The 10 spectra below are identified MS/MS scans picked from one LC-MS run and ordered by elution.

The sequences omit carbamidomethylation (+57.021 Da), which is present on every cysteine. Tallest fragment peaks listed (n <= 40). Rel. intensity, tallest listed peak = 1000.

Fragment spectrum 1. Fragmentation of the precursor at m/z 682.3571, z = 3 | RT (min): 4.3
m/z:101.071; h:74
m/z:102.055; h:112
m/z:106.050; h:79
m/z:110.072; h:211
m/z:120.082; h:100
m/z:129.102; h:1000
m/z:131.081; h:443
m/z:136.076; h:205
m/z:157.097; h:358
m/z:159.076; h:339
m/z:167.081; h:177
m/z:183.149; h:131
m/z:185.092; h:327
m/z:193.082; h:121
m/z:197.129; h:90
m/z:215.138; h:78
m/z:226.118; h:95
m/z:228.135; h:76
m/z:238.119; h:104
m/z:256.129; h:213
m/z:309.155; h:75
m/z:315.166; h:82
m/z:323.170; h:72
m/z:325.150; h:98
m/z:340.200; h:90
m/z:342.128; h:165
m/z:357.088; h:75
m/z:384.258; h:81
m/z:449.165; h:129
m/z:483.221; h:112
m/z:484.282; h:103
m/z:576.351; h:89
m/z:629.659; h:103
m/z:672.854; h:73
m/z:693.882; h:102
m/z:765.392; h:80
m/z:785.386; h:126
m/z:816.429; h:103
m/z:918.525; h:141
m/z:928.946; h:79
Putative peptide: SAPSASGTPNKETAGLKVGVSS
ID confidence: 90%
Competing matches: none found
From protein: Caldesmon 1 (Cald1, E9QA15) | Taxon: Mus musculus
Identified fragments:
102.055  immonium E
106.050  y1
131.081  a2
159.076  b2
193.082  y2
228.135  a3
238.119  b3-H2O
256.129  b3
325.150  b4-H2O
340.200  int. PNK
384.258  int. KVGV
483.221  b6-H2O
693.882  y14++
816.429  y17++
918.525  y10

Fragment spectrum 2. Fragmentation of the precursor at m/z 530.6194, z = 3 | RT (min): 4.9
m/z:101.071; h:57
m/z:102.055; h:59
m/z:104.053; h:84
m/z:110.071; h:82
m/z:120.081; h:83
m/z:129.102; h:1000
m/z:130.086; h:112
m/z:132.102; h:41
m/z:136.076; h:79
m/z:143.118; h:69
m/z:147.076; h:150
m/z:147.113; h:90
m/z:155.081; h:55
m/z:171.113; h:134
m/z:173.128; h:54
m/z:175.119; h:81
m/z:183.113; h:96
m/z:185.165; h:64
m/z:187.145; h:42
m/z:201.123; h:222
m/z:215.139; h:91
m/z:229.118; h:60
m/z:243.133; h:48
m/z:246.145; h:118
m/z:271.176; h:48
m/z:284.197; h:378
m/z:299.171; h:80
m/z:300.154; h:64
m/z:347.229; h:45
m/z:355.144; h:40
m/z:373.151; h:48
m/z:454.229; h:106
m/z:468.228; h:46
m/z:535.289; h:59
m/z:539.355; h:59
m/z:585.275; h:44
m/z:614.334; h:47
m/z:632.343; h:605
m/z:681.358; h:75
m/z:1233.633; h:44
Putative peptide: EVKDLNMKPGMSLK
ID confidence: 90%
Competing matches: none found
From protein: Galectin-2 (Lgals2, Q9CQW5) | Taxon: Mus musculus
Identified fragments:
102.055  a1
104.053  immonium M
129.102  y1-H2O
130.086  y1-NH3
147.113  y1
201.123  a2
229.118  b2
347.229  y3
373.151  int. PGMS
454.229  b4-H2O
535.289  y5
614.334  y6-H2O
632.343  y6
1233.633  y11

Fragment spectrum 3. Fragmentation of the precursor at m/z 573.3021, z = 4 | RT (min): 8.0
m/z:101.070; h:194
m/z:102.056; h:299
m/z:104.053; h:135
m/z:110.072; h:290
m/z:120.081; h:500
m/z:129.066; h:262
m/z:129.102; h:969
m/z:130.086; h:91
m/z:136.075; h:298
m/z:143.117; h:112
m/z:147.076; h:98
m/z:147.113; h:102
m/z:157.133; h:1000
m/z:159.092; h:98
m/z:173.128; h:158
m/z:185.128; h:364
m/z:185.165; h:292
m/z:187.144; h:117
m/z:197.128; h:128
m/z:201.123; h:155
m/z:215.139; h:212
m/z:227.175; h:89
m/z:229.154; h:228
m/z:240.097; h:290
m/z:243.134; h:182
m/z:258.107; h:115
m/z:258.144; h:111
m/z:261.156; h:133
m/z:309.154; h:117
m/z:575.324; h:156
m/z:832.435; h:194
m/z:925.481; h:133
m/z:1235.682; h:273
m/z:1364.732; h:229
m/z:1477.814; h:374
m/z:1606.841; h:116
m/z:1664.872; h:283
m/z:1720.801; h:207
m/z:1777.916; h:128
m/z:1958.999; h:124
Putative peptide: ALEQANGELEVKIRDWYQK
ID confidence: 90%
Competing matches: none found
From protein: Keratin, type I cytoskeletal 19 (Krt19, P19001) | Taxon: Mus musculus
Identified fragments:
101.070  immonium Q
102.056  immonium E
129.102  y1-H2O
130.086  y1-NH3
136.075  immonium Y
147.113  y1
157.133  a2
159.092  immonium W
185.128  b2
258.144  y2-NH3
832.435  y13++
1235.682  y9
1364.732  y10
1477.814  y11
1606.841  y12
1777.916  y14
1958.999  y16-H2O

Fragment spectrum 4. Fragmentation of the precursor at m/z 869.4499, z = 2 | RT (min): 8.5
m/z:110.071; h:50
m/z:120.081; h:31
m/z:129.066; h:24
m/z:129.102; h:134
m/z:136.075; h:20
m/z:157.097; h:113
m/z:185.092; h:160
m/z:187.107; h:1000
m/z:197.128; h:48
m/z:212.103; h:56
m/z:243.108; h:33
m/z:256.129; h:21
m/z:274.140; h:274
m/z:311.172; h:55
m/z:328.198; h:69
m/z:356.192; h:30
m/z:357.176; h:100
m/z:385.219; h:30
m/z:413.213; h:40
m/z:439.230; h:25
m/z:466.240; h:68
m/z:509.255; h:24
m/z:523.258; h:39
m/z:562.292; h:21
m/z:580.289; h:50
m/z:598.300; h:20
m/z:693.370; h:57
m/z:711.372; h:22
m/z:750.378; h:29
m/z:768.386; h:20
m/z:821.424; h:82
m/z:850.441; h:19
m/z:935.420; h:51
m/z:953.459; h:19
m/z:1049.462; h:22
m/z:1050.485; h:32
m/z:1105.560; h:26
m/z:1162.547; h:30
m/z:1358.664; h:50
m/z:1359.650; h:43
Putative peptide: GAGGLGAGGLGAGGLGAGGGVSPA
ID confidence: 90%
Competing matches: none found
Identified fragments:
129.066  b2
129.102  int. GV-CO
157.097  int. GV
185.092  int. SP
187.107  y2
243.108  b4
256.129  y3-H2O
274.140  y3
328.198  a5
356.192  b5
385.219  a6
413.213  b6
466.240  b7-H2O
523.258  b8-H2O
580.289  b9-H2O
693.370  b10-H2O
711.372  b10
821.424  b12-H2O

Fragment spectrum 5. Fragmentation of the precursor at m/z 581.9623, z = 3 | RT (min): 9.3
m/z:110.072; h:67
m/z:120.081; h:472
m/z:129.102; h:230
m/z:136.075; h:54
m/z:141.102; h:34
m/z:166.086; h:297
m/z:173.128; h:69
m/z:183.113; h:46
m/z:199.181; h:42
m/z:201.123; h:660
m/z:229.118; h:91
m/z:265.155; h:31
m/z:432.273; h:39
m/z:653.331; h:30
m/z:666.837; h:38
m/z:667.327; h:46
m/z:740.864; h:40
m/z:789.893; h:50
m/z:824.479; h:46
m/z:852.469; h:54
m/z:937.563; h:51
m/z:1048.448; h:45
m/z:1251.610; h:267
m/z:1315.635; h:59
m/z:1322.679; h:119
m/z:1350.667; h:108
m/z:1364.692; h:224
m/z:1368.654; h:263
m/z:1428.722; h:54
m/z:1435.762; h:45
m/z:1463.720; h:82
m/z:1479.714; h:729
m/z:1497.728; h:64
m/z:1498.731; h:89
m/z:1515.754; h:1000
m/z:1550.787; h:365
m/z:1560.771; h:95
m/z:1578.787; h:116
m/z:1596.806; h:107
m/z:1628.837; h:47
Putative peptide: DLSIRCGMDRFKVF
ID confidence: 99%
Competing matches: none found
Identified fragments:
120.081  immonium F
166.086  y1
201.123  a2
229.118  b2
265.155  y2
432.273  int. RFK
789.893  b13++
1048.448  b9
1315.635  y10
1428.722  y11
1479.714  b12
1498.731  y12-NH3
1515.754  y12
1550.787  a13
1560.771  b13-H2O
1578.787  b13
1628.837  y13

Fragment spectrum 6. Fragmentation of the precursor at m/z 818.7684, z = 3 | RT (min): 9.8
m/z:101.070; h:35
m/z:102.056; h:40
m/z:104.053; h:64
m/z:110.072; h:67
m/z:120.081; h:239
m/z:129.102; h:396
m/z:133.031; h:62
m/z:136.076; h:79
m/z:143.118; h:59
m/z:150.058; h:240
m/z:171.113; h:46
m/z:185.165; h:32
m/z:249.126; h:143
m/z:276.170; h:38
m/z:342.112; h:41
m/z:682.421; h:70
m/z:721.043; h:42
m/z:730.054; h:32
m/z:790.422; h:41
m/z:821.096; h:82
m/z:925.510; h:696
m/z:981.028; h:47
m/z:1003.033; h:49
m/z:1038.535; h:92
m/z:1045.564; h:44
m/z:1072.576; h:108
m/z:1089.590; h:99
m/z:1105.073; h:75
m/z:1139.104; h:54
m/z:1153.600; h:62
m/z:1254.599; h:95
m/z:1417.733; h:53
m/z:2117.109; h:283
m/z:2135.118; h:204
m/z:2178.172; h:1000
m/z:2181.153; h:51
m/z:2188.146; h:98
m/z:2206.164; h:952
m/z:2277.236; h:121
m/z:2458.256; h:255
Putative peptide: LVREIAQDFKTDLRFQSSAVM
ID confidence: 90%
Competing matches: none found
Identified fragments:
101.070  immonium Q
102.056  immonium E
104.053  immonium M
120.081  immonium F
143.118  int. AV-CO
150.058  y1
171.113  int. AV
185.165  a2
249.126  y2
276.170  int. FK
682.421  b6
925.510  b8
981.028  b16++
1038.535  y9
1072.576  b9
1254.599  y11
2117.109  b18-H2O
2135.118  b18
2178.172  a19
2188.146  b19-H2O
2206.164  b19

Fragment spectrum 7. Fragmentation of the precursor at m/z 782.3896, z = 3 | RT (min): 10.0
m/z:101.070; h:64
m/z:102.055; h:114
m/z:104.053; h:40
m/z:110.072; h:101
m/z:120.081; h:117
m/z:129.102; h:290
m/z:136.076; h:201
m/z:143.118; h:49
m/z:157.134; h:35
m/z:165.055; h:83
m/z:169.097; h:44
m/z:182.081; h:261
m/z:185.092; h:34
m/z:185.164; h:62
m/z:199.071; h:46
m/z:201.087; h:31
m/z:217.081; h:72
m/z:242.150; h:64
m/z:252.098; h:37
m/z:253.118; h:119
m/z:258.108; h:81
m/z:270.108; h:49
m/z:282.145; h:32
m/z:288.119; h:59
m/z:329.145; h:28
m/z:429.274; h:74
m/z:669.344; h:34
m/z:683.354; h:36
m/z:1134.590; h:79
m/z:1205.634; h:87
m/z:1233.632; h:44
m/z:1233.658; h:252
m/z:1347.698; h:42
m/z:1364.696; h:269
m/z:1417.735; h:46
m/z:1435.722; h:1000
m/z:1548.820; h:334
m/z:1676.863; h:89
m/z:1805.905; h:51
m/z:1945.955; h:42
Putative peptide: KTDLRFQSSAVMALQEASEAY
ID confidence: 90%
Competing matches: none found
Identified fragments:
101.070  immonium Q
102.055  immonium E
104.053  immonium M
120.081  immonium F
136.076  immonium Y
182.081  y1
199.071  int. TD-H2O
201.087  int. EA
217.081  int. TD
242.150  int. LQ
253.118  y2
258.108  int. QE
270.108  int. EAS-H2O
288.119  int. EAS
329.145  int. QEA
1134.590  b10
1233.658  b11
1364.696  b12
1417.735  b13-H2O
1548.820  b14
1676.863  b15
1805.905  b16

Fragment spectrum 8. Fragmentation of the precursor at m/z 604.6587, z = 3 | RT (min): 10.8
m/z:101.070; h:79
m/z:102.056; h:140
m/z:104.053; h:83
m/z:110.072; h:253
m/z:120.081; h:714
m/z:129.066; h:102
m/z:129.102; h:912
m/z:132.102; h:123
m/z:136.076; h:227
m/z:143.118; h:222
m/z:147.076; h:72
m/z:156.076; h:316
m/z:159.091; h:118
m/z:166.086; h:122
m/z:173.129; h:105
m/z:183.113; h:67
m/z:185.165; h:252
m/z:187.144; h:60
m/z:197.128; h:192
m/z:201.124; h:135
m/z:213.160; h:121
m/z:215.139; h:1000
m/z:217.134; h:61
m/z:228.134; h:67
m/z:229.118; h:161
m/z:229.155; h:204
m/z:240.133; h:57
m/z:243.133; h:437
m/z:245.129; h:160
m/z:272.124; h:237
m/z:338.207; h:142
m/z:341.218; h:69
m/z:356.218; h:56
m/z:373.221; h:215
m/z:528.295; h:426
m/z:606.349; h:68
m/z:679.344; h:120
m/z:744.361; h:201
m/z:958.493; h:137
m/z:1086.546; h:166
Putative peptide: EILVGDVGATITDPFKH
ID confidence: 99%
Competing matches: none found
From protein: Destrin (Dstn, Q9R0P5) | Taxon: Mus musculus
Identified fragments:
101.070  int. GA-CO
102.056  a1
110.072  immonium H
120.081  immonium F
129.066  int. GA
156.076  y1
185.165  int. LV-CO
213.160  int. LV
215.139  a2
217.134  int. PF-CO
228.134  int. VGA
243.133  b2
245.129  int. PF
272.124  int. VGD
338.207  b3-H2O
356.218  b3
373.221  int. PFK
528.295  y4
679.344  y13++
744.361  y6
958.493  y8
1086.546  y10

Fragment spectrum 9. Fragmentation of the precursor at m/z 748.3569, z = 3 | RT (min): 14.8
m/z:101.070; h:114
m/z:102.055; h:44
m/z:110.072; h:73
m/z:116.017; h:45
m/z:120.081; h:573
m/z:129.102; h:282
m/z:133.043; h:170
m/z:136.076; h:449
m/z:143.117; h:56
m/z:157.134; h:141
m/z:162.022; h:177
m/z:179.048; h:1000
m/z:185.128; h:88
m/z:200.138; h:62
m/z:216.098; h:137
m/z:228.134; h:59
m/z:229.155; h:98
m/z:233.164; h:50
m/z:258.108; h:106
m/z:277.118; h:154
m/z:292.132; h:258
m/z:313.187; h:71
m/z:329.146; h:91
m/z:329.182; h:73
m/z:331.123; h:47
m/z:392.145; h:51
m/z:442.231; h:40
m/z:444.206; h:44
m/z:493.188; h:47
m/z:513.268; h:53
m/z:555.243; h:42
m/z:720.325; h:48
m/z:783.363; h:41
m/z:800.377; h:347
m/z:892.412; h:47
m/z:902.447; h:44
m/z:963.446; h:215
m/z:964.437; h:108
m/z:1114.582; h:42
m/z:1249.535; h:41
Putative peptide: ALQEASEAYLVGLFEDTNLC
ID confidence: 90%
Competing matches: none found
Identified fragments:
101.070  immonium Q
102.055  immonium E
120.081  immonium F
133.043  immonium C(cam)
136.076  immonium Y
157.134  a2
179.048  y1
185.128  b2
200.138  int. NL-CO
216.098  int. TN
228.134  int. NL
258.108  int. QE
277.118  int. FE
292.132  y2
313.187  b3
329.146  int. QEA
329.182  int. TNL
331.123  int. DTN
392.145  int. FED
442.231  b4
444.206  int. DTNL
513.268  b5
800.377  b8
963.446  b9

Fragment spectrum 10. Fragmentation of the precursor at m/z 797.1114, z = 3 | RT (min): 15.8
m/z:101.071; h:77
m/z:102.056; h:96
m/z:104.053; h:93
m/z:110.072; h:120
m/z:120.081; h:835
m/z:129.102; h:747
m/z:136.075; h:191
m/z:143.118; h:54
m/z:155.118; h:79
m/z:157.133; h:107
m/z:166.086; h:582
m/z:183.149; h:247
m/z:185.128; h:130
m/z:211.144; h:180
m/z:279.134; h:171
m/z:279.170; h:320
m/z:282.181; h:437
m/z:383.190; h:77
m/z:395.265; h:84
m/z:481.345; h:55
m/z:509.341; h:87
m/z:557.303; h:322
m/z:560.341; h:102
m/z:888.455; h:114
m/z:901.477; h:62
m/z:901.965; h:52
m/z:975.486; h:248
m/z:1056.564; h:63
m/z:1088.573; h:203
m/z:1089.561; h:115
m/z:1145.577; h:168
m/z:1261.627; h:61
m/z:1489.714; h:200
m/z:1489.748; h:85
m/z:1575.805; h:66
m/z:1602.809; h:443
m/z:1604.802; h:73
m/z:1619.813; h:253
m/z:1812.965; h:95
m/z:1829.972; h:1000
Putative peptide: [+42.0106]-ASTVRPSFSLGNETLKVPLALF
ID confidence: 90%
Competing matches: none found
From protein: Xaa-Pro dipeptidase (Pepd, Q11136) | Taxon: Mus musculus
Identified fragments:
102.056  immonium E
120.081  immonium F
157.133  int. LA-CO
166.086  y1
183.149  int. PL-CO
185.128  int. LA
211.144  int. PL
279.170  y2
282.181  int. PLA
383.190  b4-H2O
395.265  int. PLAL
557.303  b5
560.341  y5
888.455  b8
975.486  b9
1088.573  b10
1489.714  b14
1602.809  b15
1829.972  b17

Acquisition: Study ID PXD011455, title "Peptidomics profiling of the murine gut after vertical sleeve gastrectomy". The material is from Mus musculus. Experimental condition: extract: 80% acetonitrile supernatant, HLB solid phase extraction, reduced and alkylated peptides. Enzyme: none (no digestion step). Instrument of acquisition: Q Exactive.